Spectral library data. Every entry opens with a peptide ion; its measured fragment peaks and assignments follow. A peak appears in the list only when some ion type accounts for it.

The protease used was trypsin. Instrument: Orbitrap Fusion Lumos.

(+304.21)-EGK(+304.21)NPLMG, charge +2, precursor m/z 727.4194
207.079 Th, 2 (y2)
305.214 Th, 18 (whole tag)
325.186 Th, 3 (internal NPL)
406.261 Th, 5 (a1)
417.215 Th, 7 (y4)
434.256 Th, 21 (b1)
491.277 Th, 5 (b2)
519.315 Th, 91 (b4^2+)
567.841 Th, 32 (b5^2+)
604.370 Th, 5 (internal GK(+304.21)N)
615.869 Th, 4 (b6-17^2+)
624.383 Th, 100 (b6^2+)
689.903 Th, 30 (b7^2+)
718.417 Th, 4 (precursor-18^2+)
718.904 Th, 12 (precursor-17^2+)
923.576 Th, 3 (b3)
963.559 Th, 4 (y6)
1020.582 Th, 12 (y7)
1037.620 Th, 12 (b4)
Confidence in the match: confident, 99%

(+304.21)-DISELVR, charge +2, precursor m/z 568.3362
175.119 Th, 52 (y1)
257.160 Th, 8 (y2-17)
274.187 Th, 7 (y2)
305.214 Th, 15 (whole tag)
330.164 Th, 7 (internal ISE)
370.247 Th, 8 (y3-17)
387.271 Th, 26 (y3)
420.242 Th, 15 (b1)
533.324 Th, 10 (b2)
559.328 Th, 9 (precursor-18^2+)
603.342 Th, 6 (y5)
620.364 Th, 11 (b3)
716.429 Th, 100 (y6)
749.401 Th, 71 (b4)
834.491 Th, 9 (a5)
862.485 Th, 34 (b5)
Confidence in the match: confident, 98%

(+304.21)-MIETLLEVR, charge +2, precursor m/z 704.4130
175.118 Th, 30 (y1)
274.186 Th, 100 (y2)
305.214 Th, 14 (whole tag)
436.253 Th, 31 (b1)
549.337 Th, 12 (b2)
678.379 Th, 17 (b3)
695.411 Th, 15 (precursor-18^2+)
730.437 Th, 43 (y6)
779.427 Th, 45 (b4)
892.512 Th, 49 (b5)
972.567 Th, 27 (y8)
1005.594 Th, 27 (b6)
1134.635 Th, 40 (b7)
Confidence in the match: confident, 99%

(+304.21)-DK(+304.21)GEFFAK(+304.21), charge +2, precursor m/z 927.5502
305.213 Th, 33 (whole tag)
420.242 Th, 24 (b1)
451.318 Th, 100 (y1)
522.355 Th, 60 (y2)
666.875 Th, 26 (b6^2+)
669.425 Th, 49 (y3)
717.935 Th, 88 (y7^2+)
816.494 Th, 37 (y4)
852.546 Th, 28 (b2)
918.542 Th, 44 (precursor-18^2+)
1002.559 Th, 37 (y6)
1038.607 Th, 65 (b4)
1185.680 Th, 53 (b5)
1332.747 Th, 48 (b6)
1403.785 Th, 55 (b7)
1434.855 Th, 40 (y7)
Confidence in the match: confident, 99%